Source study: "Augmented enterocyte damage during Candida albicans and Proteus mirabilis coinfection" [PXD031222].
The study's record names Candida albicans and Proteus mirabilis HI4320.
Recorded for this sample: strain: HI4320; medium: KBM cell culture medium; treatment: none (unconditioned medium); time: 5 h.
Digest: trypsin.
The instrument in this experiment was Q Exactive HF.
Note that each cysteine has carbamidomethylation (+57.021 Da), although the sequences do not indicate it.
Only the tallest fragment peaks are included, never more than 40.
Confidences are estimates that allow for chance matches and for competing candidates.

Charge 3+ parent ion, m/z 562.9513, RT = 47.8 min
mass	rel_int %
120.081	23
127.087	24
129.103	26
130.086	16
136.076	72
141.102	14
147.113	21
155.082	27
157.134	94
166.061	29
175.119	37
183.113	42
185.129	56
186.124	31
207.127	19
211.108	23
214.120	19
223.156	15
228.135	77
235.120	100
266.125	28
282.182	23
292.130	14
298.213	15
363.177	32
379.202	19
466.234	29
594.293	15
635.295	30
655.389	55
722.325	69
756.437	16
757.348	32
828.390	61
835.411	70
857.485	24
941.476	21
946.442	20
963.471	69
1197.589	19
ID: LNVYPHQLSGGMSQR 99%
Elemental formula: C72H115N23O22S
Theoretical neutral mass: 1685.8308 Da
Error: +0.8 ppm
Intensity explained: 36%
Cleavages seen: 7 of 14
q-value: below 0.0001
Protein: ABC-type dipeptide transporter (dppD, B4EZ84)
Protein positions: 147-161
Organism: Proteus mirabilis
Residues whose order the peaks leave open: L1-N2, V3-Y4, P5-H6, G10-Q14
Assigned peaks: 136.076 imm(Y) | 175.119 y1 | 211.108 b2-NH3 | 228.135 b2 | 363.177 PHQ internal | 635.295 y6 | 722.325 y7 | 835.411 y8 | 946.442 y9-NH3 | 963.471 y9 | 1197.589 y11